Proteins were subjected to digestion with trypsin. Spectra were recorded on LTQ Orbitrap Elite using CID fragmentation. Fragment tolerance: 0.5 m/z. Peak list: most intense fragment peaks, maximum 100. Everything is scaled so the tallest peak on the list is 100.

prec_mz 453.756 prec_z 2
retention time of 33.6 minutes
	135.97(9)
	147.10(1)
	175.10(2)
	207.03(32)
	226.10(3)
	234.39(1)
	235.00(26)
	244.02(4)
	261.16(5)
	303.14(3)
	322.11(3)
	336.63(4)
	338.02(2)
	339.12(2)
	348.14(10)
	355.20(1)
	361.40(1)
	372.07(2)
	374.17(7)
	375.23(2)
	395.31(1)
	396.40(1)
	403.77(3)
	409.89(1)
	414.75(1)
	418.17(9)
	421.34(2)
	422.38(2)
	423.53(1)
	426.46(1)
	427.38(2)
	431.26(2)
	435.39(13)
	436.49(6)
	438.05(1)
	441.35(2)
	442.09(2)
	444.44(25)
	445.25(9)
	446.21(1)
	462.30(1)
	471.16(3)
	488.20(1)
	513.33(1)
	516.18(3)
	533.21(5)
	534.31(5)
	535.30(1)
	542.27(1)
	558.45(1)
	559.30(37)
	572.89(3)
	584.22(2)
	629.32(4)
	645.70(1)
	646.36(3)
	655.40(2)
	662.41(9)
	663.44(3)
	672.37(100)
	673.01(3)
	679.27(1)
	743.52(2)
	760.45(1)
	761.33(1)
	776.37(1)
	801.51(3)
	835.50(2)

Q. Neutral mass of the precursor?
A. Applying (m/z − 1.00728) × 2 yields 905.497 Da.

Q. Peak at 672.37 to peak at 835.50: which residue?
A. With a residue mass of 163.06, tyrosine (Y) matches the gap of 163.13.

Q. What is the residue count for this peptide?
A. Number of residues: 8.

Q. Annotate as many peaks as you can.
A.
- y6, 672.37
- y5, 559.30
- a2, 207.03
- b2, 235.00
- b3, 348.14
- y7^2, 418.17
- imm Y, 135.97
- y3, 374.17
- y2, 261.16
- b5, 533.21
- y6^2, 336.63
- y2-17, 244.02
- b6-17, 629.32
- b6, 646.36
- b5-17, 516.18
- y6-17, 655.40
- y7, 835.50
- y3 M+1, 375.23

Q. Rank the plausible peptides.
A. AYLNALNK [99%]

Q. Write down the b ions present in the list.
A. b2, b3, b5 and b6.